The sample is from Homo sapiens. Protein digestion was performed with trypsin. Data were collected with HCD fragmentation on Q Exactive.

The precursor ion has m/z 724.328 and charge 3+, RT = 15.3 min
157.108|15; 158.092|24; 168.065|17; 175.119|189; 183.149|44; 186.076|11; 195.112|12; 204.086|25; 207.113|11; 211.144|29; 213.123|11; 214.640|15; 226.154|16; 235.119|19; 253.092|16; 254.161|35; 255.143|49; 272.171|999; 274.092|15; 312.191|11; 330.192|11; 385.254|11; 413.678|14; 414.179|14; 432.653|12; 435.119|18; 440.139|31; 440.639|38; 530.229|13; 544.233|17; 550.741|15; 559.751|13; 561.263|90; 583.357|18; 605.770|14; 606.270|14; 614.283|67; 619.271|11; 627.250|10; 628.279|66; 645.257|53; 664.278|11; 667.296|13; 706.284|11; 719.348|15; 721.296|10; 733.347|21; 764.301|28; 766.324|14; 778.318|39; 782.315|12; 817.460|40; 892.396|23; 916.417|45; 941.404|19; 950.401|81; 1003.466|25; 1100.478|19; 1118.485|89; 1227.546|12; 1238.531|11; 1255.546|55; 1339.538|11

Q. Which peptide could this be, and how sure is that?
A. RSTTDCGGPKDHPLTCDDPR
How sure: 0.99
Competing matches: none

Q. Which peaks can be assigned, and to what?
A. y1-H2O (157.108) | y1-NH3 (158.092) | y1 (175.119) | internal PL-CO (183.149) | internal PL (211.144) | internal PK (226.154) | internal HP (235.119) | internal DH (253.092) | y2-H2O (254.161) | y2-NH3 (255.143) | y2 (272.171) | internal PLT (312.191) | internal TCDD (435.119) | internal PLTCD (530.229) | b5-NH3 (544.233) | b11-H2O++ (550.741) | b11++ (559.751) | b5 (561.263) | b12-H2O++ (619.271) | b12++ (628.279) | internal PLTCDD (645.257) | b6 (664.278) | y6 (706.284) | b7 (721.296) | b14++ (733.347) | b8 (778.318) | y8 (916.417) | b18-H2O++ (941.404) | b18++ (950.401) | b10 (1003.466) | b11-H2O (1100.478) | b11 (1118.485) | b12-NH3 (1238.531) | b12 (1255.546)